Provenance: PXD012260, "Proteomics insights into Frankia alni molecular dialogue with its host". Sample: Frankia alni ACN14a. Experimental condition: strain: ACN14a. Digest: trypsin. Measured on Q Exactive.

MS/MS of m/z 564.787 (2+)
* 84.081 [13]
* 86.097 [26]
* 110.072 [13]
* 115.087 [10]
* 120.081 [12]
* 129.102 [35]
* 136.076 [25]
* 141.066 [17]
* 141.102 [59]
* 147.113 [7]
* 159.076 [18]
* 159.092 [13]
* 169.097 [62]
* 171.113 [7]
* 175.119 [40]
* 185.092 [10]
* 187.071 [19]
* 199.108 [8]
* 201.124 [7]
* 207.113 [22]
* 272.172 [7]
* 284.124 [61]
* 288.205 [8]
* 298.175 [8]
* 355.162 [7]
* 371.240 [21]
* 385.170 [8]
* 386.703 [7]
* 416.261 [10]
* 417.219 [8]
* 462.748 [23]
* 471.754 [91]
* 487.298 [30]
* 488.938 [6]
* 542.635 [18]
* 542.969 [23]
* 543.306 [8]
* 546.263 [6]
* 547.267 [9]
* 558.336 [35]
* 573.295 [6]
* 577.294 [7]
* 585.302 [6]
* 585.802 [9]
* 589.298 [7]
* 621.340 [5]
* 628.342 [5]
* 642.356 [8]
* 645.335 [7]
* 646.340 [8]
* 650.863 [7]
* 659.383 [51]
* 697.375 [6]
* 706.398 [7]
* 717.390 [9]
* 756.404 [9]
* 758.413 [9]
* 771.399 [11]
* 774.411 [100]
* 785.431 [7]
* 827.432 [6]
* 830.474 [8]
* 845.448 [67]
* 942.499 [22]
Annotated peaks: 175.12 is y1 +R | 288.21 is y2 +I | 416.26 is y3 +Q | 487.30 is y4 +A | 558.34 is y5 +A | 659.38 is y6 +T | 774.41 is y7 +D | 845.45 is y8 +A | 942.50 is y9 +P | 471.75 is y9^2 | 187.07 is b2 +AD | 284.12 is b3 +P | 355.16 is b4 +A | 642.36 is y6-NH3 | 756.40 is y7-H2O | 827.43 is y8-H2O | 462.75 is y9-H2O^2 | 159.08 is a2 | 141.10 is int(PA-CO) | 169.10 is int(PA) | 385.17 is int(PADT) | 86.10 is immonium L/I
Best hit: ADPADTAAQIR
Confidence: 0.99
Elemental formula: C46H77N15O18 | Calculated monoisotopic mass: 1127.5571 Da | Bonds covered: 9 of 10 | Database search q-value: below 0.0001 | Species: Frankia alni | Measured neutral mass: 1127.559 Da | Residues whose order the peaks leave open: A1-D2
Probable second peptide in the scan: AYPEQNKVLVEGANR/3 at m/z 563.30, with 417.22 is y4 | 546.26 is y5 | 645.34 is y6 | 758.41 is y7